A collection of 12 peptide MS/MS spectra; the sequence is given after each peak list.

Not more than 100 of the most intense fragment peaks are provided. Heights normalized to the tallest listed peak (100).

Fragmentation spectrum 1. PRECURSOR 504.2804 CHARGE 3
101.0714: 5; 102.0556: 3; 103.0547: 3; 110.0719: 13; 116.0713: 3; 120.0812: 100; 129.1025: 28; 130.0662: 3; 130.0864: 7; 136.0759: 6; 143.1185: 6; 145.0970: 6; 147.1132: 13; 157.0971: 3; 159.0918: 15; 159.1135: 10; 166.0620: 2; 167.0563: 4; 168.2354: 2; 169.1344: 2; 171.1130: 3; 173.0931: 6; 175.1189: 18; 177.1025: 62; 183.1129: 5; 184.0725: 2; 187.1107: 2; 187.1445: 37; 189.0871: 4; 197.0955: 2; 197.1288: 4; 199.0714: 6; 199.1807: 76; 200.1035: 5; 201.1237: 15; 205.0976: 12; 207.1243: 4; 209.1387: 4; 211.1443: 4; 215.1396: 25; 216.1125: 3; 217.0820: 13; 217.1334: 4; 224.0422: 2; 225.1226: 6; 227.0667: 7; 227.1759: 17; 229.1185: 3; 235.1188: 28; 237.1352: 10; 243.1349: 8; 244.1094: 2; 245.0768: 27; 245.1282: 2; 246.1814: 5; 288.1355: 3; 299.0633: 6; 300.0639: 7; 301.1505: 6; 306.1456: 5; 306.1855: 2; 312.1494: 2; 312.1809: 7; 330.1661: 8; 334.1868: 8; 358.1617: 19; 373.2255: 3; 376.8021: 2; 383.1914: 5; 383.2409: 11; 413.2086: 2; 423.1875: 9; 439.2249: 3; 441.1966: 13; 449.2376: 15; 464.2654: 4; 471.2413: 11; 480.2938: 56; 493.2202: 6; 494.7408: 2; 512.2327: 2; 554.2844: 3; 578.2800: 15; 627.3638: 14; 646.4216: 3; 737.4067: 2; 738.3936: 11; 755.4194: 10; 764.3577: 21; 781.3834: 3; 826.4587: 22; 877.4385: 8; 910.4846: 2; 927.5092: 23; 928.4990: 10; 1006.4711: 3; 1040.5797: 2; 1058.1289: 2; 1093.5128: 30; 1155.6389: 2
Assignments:
147.1132,y1+ +K
246.1814,y2+ +V
383.2409,y3+ +H
480.2938,y4+ +P
627.3638,y5+ +F
755.4194,y6+ +Q
826.4587,y7+ +A
927.5092,y8+ +T
227.1759,b2+ +II
471.2413,b4+ +ED
129.1025,y1-H2O+
130.0864,y1-NH3+
910.4846,y8-NH3+
199.1807,a2+
301.1505,int TAQ
330.1661,int DIT
334.1868,int PHV
358.1617,int IED
101.0714,imm. Q
102.0556,imm. E
110.0719,imm. H
120.0812,imm. F
Matches:
1. IIEDITAQFPHVK [0.99]

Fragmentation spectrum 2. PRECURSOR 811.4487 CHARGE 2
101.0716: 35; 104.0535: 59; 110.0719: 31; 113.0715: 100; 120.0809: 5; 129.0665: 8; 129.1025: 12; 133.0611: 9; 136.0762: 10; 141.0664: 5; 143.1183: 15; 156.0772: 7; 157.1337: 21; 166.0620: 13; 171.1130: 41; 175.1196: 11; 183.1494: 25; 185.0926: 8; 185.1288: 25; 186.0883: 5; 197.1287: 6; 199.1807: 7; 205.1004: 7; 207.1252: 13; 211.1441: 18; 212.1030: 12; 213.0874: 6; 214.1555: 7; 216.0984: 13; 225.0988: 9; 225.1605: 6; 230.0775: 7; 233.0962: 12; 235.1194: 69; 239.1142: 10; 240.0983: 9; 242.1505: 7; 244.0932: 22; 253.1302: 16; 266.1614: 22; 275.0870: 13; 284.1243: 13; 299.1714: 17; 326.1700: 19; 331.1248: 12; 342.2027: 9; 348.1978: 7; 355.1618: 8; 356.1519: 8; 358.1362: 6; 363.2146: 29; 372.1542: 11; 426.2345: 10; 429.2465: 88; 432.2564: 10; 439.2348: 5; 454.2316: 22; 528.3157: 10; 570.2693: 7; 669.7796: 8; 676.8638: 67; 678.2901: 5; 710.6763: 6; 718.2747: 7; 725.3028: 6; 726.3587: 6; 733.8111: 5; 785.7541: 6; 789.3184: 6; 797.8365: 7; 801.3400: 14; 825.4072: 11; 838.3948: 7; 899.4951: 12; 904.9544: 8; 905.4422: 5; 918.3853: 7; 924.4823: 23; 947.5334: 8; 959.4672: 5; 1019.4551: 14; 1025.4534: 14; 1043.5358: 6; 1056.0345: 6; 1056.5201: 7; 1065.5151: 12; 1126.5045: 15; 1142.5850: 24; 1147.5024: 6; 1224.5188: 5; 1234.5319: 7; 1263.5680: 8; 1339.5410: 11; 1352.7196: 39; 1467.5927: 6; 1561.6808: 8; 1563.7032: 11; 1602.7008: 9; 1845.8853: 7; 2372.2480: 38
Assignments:
429.2465,y4+
528.3157,y5+ +V
899.4951,y9+
1142.5850,y11+ +DQ
1352.7196,y13+ +PI
676.8638,y13++
171.1130,b2+ +GI
129.1025,y1-H2O+
143.1183,a2+
101.0716,imm. Q
Matches:
1. GIVPIDQSGQVVPNAK [0.90]

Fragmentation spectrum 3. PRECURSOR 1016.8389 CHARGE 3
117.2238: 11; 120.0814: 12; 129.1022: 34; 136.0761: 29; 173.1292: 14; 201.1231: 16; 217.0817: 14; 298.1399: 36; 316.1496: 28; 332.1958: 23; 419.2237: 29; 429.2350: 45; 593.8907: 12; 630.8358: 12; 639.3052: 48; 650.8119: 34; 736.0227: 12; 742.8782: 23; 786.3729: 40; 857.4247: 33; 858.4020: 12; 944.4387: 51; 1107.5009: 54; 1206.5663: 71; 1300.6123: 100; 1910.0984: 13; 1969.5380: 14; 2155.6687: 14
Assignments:
332.1958,y3+ +GQK
419.2237,y4+ +S
639.3052,y6+ +GY
786.3729,y7+ +F
857.4247,y8+ +A
944.4387,y9+ +S
1107.5009,y10+ +Y
1206.5663,y11+ +V
217.0817,b2+ +DT
316.1496,b3+ +V
429.2350,b4+ +L
1300.6123,b12+
650.8119,b12++
742.8782,b14++ +LA
129.1022,y1-H2O+
298.1399,b3-H2O+
173.1292,int TV-CO
201.1231,int TV
120.0814,imm. F
136.0761,imm. Y
Matches:
1. DTVLVDKDADLDLAASSIVYSAFGYSGQK [0.90]

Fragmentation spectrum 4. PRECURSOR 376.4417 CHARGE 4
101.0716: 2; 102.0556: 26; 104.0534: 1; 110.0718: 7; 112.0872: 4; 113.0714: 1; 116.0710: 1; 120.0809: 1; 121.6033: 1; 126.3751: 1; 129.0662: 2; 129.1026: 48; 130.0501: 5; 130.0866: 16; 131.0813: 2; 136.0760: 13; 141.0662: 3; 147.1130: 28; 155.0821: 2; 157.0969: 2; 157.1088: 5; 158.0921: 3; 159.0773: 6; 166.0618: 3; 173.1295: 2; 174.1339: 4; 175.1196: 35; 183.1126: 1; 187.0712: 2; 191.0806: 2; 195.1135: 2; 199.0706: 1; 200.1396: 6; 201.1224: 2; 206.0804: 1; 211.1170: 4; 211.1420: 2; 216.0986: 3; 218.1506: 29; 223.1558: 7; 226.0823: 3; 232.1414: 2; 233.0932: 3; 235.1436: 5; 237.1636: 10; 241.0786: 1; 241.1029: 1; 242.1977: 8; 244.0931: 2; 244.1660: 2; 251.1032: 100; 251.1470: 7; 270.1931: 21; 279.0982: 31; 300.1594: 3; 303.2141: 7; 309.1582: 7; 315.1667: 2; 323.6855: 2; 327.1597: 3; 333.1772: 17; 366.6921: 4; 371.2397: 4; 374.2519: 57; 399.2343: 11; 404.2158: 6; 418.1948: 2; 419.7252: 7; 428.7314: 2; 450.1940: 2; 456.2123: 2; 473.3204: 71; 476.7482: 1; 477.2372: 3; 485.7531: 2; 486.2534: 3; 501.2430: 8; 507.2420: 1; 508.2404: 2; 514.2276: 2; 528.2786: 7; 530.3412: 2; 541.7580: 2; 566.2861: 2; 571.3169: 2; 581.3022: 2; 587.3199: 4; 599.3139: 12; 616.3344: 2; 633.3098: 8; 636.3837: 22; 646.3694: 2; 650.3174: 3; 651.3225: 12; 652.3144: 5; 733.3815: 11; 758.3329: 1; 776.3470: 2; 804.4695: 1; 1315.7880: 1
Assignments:
147.1130,y1+ +K
218.1506,y2+ +A
333.1772,y3+ +D
404.2158,y4+ +A
776.3470,y7+ +ENE
270.1931,b2+ +RL
399.2343,b3+ +E
528.2786,b4+ +E
599.3139,b5+ +A
300.1594,b5++
428.7314,b7++ +KE
485.7531,b8++ +N
129.1026,y1-H2O+
130.0866,y1-NH3+
200.1396,y2-H2O+
201.1224,y2-NH3+
315.1667,y3-H2O+
758.3329,y7-H2O+
581.3022,b5-H2O+
419.7252,b7-H2O++
476.7482,b8-H2O++
477.2372,b8-NH3++
541.7580,b9-NH3++
242.1977,a2+
371.2397,a3+
571.3169,a5+
102.0556,imm. E
112.0872,imm. R-NH3
486.2534,b8++ isotope
Matches:
1. RLEEAKENEADAK [0.99]

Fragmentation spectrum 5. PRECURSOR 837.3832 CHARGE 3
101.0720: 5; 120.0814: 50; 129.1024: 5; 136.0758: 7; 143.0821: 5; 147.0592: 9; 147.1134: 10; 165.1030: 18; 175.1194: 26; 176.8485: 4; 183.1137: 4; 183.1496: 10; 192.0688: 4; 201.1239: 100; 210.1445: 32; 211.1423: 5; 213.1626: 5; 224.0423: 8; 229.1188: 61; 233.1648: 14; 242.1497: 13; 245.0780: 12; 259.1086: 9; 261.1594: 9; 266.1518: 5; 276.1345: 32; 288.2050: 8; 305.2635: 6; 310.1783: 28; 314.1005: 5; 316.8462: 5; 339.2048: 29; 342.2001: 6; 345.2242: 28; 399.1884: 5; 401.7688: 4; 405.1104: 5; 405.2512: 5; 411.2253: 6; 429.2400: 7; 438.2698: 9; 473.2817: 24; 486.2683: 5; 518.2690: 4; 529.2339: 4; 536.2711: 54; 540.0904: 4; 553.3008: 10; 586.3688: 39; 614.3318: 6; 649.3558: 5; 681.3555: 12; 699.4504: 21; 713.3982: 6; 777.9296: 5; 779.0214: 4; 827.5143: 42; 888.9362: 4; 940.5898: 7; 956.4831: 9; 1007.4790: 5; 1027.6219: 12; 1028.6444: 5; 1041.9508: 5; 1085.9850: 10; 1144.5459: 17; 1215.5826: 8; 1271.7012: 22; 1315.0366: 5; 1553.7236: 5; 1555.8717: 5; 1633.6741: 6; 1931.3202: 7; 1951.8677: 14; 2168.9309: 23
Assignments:
147.1134,y1+ +K
310.1783,y2+ +Y
536.2711,y4+ +PE
649.3558,y5+ +L
1007.4790,y8+ +GDW
1144.5459,y9+ +H
1215.5826,y10+ +A
2168.9309,y18+
229.1188,b2+ +DI
342.2001,b3+ +I
429.2400,b4+ +S
129.1024,y1-H2O+
518.2690,y4-H2O+
411.2253,b4-H2O+
201.1239,a2+
405.1104,int C[+71.0371]DD
120.0814,imm. F
136.0758,imm. Y
Matches:
1. DIISMC[+71.0371]DDLFAAHGDWLPEYK [0.90]

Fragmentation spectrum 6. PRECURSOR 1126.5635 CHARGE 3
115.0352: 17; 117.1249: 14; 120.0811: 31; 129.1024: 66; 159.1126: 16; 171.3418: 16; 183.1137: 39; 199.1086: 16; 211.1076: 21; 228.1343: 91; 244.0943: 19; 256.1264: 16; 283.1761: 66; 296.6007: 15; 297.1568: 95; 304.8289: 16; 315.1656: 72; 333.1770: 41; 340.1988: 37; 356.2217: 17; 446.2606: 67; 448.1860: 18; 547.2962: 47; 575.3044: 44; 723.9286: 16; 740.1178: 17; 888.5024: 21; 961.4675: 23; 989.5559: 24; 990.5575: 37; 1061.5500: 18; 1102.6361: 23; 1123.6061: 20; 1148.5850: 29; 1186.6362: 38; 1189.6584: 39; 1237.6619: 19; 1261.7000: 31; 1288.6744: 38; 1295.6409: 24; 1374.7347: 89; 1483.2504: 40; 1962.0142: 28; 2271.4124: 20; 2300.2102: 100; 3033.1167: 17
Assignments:
333.1770,y3+ +GEK
446.2606,y4+ +L
575.3044,y5+ +E
888.5024,y8+ +SLL
989.5559,y9+ +T
1102.6361,y10+ +L
1189.6584,y11+ +S
1374.7347,y13+ +NA
2300.2102,y23+
228.1343,b2+ +IN
315.1656,b3+ +S
129.1024,y1-H2O+
211.1076,b2-NH3+
297.1568,b3-H2O+
244.0943,int GEG
283.1761,int PGK
340.1988,int GPGK
448.1860,int NSVM(+15.99)
120.0811,imm. F
Matches:
1. INSVM(+15.99)DETTAGPGKPFGEGVNASLTSLLELGEK [0.90]

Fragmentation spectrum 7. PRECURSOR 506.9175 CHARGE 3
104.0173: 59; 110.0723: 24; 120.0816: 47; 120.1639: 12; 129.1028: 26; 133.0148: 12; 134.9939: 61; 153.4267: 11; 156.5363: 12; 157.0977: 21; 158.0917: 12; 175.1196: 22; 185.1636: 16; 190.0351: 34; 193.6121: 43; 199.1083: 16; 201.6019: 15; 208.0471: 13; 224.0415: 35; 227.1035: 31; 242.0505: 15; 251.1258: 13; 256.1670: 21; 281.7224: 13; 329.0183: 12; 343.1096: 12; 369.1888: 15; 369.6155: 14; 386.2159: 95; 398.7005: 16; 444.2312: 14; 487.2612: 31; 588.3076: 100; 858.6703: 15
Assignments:
175.1196,y1+ +R
386.2159,y4+ +PGG
193.6121,y4++
487.2612,y5+ +T
588.3076,y6+ +T
157.0977,b2+ +VG
256.1670,b3+ +V
158.0917,y1-NH3+
398.7005,y8-H2O++
129.1028,a2+
199.1083,int TP
227.1035,int PE
120.0816,imm. F
Matches:
1. VGVMFGNPETTPGGR [0.90]

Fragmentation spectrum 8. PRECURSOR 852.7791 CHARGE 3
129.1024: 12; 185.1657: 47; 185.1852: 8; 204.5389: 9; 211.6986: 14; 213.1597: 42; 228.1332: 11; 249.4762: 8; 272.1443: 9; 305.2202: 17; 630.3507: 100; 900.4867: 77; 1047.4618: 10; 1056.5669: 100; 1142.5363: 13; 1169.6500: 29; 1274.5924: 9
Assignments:
630.3507,y6+
900.4867,y9+ +GNV
1056.5669,y11+ +GV
1169.6500,y12+ +I
213.1597,b2+ +VI
1047.4618,b10+
1274.5924,b12+ +LN
129.1024,y1-H2O+
1142.5363,b11-H2O+
185.1657,a2+
228.1332,int LN
Matches:
1. VIVGEMTDDSLNIIGVGNVPSEGLK [0.90]

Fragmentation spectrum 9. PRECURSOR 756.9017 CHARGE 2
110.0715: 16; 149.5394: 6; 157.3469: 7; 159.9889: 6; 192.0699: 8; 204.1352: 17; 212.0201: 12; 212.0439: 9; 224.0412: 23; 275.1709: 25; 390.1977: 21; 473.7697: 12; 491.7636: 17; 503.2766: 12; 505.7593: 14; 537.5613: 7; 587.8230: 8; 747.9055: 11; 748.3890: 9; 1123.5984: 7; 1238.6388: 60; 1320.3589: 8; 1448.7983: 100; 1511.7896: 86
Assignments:
204.1352,y2+ +GK
275.1709,y3+ +A
390.1977,y4+ +D
503.2766,y5+ +I
505.7593,b9++
1123.5984,b10+ +I
1238.6388,b11+ +D
747.9055,parent-H2O++
748.3890,parent-NH3++
110.0715,imm. H
Matches:
1. TRNIGIM(+15.99)AHIDAGK [0.90]

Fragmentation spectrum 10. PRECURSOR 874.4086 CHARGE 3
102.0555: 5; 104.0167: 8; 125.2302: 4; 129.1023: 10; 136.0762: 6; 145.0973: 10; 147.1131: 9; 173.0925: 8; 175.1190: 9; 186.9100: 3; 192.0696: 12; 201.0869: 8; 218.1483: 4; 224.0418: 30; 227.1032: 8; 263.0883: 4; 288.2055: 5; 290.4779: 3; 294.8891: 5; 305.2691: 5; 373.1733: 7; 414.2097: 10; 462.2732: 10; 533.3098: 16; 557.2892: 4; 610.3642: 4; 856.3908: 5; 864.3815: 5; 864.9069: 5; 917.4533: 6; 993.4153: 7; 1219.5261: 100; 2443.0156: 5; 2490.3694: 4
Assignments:
175.1190,y1+ +R
288.2055,y2+ +I
864.3815,y7+
993.4153,y8+ +E
1219.5261,y10+ +PE
173.0925,b2+ +TA
373.1733,b4+ +EA
557.2892,b11-H2O++
145.0973,a2+
201.0869,int AE
227.1032,int PE
102.0555,imm. E
Matches:
1. TAEAIKMEIGSAEAPEESDNMEIR [0.90]

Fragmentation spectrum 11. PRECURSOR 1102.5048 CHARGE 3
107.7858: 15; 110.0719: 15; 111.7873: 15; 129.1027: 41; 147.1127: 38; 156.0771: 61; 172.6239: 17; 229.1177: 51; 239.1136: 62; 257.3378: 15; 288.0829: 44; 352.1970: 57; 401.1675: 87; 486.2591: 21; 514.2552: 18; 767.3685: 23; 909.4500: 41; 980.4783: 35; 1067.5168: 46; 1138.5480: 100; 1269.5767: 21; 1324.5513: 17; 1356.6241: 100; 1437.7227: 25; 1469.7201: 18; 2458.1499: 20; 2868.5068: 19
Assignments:
147.1127,y1+ +K
909.4500,y8+
980.4783,y9+ +A
1067.5168,y10+ +S
1138.5480,y11+ +A
1269.5767,y12+ +M
1356.6241,y13+ +S
1469.7201,y14+ +I
229.1177,b2+ +LD
401.1675,b4+ +GD
514.2552,b5+ +I
129.1027,y1-H2O+
288.0829,int DGD
Matches:
1. LDGDIVEDAKFEGEGC[+71.0371]SISMASASMMTQAIK [0.90]

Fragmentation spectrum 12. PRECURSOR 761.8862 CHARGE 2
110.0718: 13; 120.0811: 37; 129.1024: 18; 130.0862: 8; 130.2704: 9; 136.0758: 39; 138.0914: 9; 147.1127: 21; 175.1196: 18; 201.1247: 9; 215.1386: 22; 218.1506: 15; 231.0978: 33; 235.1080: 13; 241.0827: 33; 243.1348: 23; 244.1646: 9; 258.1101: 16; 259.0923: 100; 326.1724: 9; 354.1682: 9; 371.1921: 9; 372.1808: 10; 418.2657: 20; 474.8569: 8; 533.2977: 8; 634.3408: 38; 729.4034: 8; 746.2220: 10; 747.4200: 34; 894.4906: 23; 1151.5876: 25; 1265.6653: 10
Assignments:
147.1127,y1+ +K
218.1506,y2+ +A
418.2657,y4+ +SL
533.2977,y5+ +D
634.3408,y6+ +T
747.4200,y7+ +L
894.4906,y8+ +F
1151.5876,y10+ +EQ
259.0923,b2+ +EE
372.1808,b3+ +I
129.1024,y1-H2O+
130.0862,y1-NH3+
201.1247,y2-NH3+
729.4034,y7-H2O+
241.0827,b2-H2O+
354.1682,b3-H2O+
231.0978,a2+
215.1386,int LT
243.1348,int EI
258.1101,int EQ
371.1921,int IEQ
120.0811,imm. F
Matches:
1. EEIEQFLTDSLAK [0.99]

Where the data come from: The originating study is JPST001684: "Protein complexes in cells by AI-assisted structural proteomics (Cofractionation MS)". Sample organism: Bacillus subtilis subsp. subtilis str. 168. Proteins were subjected to digestion with trypsin. Run on Q Exactive.